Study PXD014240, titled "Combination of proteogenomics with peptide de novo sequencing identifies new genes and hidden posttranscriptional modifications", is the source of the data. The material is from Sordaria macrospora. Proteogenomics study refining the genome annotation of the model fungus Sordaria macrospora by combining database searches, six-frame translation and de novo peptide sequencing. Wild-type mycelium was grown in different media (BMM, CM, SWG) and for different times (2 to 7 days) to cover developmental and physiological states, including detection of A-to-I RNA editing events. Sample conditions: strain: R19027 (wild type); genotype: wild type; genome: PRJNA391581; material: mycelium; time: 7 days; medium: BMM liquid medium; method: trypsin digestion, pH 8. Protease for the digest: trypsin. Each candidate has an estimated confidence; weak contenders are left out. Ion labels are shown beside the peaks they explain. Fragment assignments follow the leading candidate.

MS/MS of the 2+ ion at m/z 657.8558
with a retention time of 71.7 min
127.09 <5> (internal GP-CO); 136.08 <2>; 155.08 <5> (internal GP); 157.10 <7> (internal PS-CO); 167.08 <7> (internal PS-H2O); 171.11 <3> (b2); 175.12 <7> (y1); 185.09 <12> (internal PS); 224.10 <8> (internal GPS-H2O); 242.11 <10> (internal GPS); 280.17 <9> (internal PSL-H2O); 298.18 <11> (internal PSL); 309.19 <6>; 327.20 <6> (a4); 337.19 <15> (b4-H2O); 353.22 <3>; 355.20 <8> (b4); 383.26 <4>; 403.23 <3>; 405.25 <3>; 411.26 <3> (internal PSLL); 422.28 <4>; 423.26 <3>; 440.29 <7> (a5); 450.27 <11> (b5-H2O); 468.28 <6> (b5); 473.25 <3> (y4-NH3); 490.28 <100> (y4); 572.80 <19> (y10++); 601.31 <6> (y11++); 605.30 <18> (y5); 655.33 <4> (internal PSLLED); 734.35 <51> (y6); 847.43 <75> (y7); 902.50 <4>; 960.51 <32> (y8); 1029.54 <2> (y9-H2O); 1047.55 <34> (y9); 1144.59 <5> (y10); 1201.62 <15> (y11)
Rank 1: IGPSLLEDPFAR (0.99)
Modified residues: none; Calculated mass: 1313.6980 Da; Intensity explained: 94%; Cleavages seen: 9 of 11; Taxon: Sordaria macrospora